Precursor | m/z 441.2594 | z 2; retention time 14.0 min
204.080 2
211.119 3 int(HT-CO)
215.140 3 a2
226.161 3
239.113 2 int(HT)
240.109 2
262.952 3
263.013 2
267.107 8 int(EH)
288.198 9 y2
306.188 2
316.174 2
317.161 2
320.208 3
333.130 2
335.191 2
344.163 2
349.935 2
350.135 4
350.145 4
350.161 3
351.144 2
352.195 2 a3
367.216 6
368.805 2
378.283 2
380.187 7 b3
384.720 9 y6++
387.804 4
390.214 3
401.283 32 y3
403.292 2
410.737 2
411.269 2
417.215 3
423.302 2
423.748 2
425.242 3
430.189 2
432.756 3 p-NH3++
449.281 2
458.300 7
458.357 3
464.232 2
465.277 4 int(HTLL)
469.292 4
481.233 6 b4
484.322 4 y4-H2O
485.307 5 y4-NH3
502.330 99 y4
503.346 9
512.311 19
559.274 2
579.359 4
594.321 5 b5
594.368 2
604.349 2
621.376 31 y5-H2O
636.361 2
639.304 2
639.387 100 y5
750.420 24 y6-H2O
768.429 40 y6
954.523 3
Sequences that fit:
1. LEHTLLR [99%]
PTMs: none; Elemental formula: C39H68N12O11; Calculated monoisotopic mass: 880.5131 Da; Intensity explained: 74%

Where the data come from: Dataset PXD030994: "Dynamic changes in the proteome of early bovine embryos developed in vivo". Species sampled: Bos taurus. Peptides were generated by digestion with trypsin. Instrument used: timsTOF Pro.